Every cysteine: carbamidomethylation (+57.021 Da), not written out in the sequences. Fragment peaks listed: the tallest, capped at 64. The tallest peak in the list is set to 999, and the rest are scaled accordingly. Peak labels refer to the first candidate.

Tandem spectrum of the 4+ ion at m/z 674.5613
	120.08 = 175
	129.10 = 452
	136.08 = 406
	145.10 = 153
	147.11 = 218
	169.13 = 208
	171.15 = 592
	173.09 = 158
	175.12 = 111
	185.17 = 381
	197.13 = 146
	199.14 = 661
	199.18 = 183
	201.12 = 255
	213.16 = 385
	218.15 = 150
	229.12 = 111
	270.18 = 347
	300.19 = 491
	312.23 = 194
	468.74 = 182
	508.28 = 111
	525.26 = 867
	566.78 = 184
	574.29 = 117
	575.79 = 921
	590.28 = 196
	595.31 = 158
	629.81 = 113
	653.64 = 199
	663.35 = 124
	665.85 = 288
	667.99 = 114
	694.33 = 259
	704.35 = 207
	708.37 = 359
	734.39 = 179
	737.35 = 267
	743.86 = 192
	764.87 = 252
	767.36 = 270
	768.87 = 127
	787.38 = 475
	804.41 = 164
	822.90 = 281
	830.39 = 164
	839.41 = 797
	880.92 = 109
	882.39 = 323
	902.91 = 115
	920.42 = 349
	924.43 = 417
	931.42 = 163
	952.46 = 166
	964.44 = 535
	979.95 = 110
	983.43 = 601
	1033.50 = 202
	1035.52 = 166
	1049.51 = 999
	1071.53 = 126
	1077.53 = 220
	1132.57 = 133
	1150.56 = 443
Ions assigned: 136.08: imm Y, 175.12: y1, 574.29: b5, 629.81: y9++, 653.64: y16+++, 694.33: y10++, 737.35: b6, 743.86: y11++, 787.38: y12++, 822.90: y13++, 902.91: y14++, 931.42: y15++, 979.95: y16++
Ranked matches:
1. KTNTEYPGCASVEIRDQYYNMR (90%)
Modified residues: only the fixed ones | Chemical formula: C114H175N33O39S2 | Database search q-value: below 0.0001 | Precursor neutral mass: 2694.216 Da
Likely co-fragmented peptide: GVLICNTLEEAK, 2+, precursor 673.85. Ions: 147.11: y1, 218.15: y2, 270.18: b3, 804.41: y7, 964.44: y8, 1077.53: y9

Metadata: Experimental condition: organism: mouse cecal microbiota; treatment: 100% U-13C glucose labelling; medium: deoxygenated M9 medium with 0.3 g/L sodium thioglycolate; setting: anaerobic incubation. The peptides come from proteins digested with trypsin. How were the spectra acquired? On Orbitrap Fusion Lumos, using HCD.